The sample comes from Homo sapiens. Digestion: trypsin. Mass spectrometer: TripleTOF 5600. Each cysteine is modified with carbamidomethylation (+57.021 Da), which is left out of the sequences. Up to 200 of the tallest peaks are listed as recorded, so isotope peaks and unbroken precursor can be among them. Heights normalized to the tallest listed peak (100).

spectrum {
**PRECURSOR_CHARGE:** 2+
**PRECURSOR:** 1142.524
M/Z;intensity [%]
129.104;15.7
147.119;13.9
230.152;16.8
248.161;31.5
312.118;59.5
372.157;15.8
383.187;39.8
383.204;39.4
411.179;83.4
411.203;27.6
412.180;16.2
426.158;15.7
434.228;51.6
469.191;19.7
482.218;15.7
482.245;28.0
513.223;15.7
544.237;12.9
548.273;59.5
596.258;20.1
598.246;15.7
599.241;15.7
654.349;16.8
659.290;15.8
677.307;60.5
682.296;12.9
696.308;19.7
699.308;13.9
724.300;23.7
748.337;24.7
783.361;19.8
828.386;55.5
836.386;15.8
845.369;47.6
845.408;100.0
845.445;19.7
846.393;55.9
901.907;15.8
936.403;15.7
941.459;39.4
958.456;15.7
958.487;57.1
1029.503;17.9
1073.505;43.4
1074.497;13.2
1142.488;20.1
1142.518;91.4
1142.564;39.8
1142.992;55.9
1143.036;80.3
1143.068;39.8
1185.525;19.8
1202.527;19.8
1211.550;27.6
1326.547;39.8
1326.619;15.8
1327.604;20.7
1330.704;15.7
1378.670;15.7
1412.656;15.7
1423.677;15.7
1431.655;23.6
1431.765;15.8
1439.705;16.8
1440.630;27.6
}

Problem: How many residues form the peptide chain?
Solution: The peptide has 21 residues.

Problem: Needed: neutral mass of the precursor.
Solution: It is 2283.033 Da, since (m/z − 1.00728) × 2 gives that value.

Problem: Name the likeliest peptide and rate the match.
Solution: (-17.03)-QAEVANQETKEDLPAENGETK - 0.99

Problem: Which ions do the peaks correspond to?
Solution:
230.152 y2-H2O
248.161 y2
312.118 b3
411.179 b4
412.180 internal PAEN
434.228 y4
482.218 b5
548.273 y5
596.258 b6
598.246 internal PAENGE
659.290 y6-H2O
677.307 y6
748.337 y7
828.386 y8-NH3
836.386 y15-NH3 2+
845.408 y8
901.907 y16 2+
936.403 b9-H2O
941.459 y9-NH3
958.487 y9
1073.505 y10
1185.525 y11-NH3
1202.527 y11
1211.550 b11